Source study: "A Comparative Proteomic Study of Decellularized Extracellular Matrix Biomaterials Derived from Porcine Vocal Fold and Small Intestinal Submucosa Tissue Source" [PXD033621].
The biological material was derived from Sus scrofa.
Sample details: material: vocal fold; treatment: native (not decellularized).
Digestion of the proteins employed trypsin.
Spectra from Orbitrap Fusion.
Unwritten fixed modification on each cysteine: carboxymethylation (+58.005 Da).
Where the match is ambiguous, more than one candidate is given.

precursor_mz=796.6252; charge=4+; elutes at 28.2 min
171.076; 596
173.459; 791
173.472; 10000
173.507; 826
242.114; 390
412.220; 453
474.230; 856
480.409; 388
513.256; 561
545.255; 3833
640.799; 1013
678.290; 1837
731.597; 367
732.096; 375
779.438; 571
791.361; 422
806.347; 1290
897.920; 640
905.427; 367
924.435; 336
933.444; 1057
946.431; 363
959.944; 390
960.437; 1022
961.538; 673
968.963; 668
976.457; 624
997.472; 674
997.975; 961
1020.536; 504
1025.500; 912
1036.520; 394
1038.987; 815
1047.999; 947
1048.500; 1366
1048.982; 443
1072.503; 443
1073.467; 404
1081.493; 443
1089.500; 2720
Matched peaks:
y4+ 474.230
y6+ 678.290
y7+ 806.347
y9+ 976.457
y10+ 1089.500
y10++ 545.255
b22++ 897.920
b23++ 933.444
b24++ 968.963
b25++ 997.472
b26++ 1047.999
y10-CH4SO+ 1025.500
y10-CH4SO++ 513.256
b23-H2O++ 924.435
b26-H2O++ 1038.987
internal P[Oxidation]G 171.076
internal AGP[Oxidation] 242.114
internal P[Oxidation]GLQ 412.220
b25++ iso1 997.975
b26++ iso1 1048.500
Top candidate: GGAGPP[Oxidation]GPEGGKGPAGP[Oxidation]P[Oxidation]GPPGAAGTP[Oxidation]GLQGM[Oxidation]P[Oxidation]GER
Confidence: 5%
Runners-up: GGAGPP[Oxidation]GPEGGKGPAGP[Oxidation]PGPP[Oxidation]GAAGTP[Oxidation]GLQGM[Oxidation]P[Oxidation]GER (confidence 5%); GGAGPP[Oxidation]GPEGGKGP[Oxidation]AGPP[Oxidation]GPPGAAGTP[Oxidation]GLQGM[Oxidation]P[Oxidation]GER (confidence 5%); GGAGPP[Oxidation]GPEGGKGP[Oxidation]AGPPGPP[Oxidation]GAAGTP[Oxidation]GLQGM[Oxidation]P[Oxidation]GER (confidence 5%)
Precursor neutral mass: 3182.472 Da